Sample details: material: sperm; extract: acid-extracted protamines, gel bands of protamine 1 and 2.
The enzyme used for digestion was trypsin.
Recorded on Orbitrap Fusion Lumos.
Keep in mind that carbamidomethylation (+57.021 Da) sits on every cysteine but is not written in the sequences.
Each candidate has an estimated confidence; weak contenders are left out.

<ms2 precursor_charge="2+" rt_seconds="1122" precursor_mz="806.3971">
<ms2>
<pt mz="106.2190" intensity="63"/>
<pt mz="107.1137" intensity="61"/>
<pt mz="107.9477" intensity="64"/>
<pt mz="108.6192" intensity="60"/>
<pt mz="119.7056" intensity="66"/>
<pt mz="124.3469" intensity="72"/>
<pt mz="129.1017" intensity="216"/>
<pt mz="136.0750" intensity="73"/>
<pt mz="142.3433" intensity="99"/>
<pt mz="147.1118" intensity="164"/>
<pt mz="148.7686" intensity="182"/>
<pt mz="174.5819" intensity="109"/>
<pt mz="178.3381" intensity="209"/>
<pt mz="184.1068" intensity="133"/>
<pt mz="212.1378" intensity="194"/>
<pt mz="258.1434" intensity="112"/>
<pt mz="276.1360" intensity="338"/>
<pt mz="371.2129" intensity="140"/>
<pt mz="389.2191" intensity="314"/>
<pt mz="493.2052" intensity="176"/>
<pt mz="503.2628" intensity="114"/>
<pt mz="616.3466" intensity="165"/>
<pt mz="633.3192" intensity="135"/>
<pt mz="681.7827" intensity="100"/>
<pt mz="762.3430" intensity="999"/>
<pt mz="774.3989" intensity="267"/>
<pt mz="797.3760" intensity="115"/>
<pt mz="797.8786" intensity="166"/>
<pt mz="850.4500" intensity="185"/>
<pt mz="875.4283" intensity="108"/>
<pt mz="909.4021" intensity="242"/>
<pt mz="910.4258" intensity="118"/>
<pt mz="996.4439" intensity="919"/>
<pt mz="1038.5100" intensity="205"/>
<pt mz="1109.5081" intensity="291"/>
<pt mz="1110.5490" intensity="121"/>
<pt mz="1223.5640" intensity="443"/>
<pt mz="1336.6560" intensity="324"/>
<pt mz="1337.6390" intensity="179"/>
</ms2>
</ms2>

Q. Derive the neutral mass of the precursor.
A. With 1.00728 as the proton mass, (m/z − 1.00728) × 2 = 1610.780 Da.

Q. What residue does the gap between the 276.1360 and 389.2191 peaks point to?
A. Difference 113.0831, in line with leucine or isoleucine (L/I) (residue mass 113.0841).

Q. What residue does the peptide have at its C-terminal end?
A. The residue is lysine (K).

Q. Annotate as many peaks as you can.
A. 762.3430 -> y7; 996.4439 -> y9; 1223.5640 -> y11; 276.1360 -> b2; 389.2191 -> b3; 774.3989 -> parent-CH4SO++; 909.4021 -> y8; 129.1017 -> y1-H2O; 212.1378 -> b2-CH4SO; 850.4500 -> b7; 493.2052 -> y4; 797.8786 -> parent-NH3++; 616.3466 -> b5; 147.1118 -> y1; 371.2129 -> b3-H2O; 503.2628 -> b4; 258.1434 -> y2-H2O

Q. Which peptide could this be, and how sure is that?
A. M(ox)KLNISFPATGCQ(deam)K 0.98

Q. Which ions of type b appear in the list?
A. b2, b3, b4, b5 and b7.

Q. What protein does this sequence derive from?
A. Small ribosomal subunit protein eS6 (RPS6, P62753), residues 1 to 14.

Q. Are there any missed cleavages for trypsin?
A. The enzyme failed to cut after K2, giving a count of 1.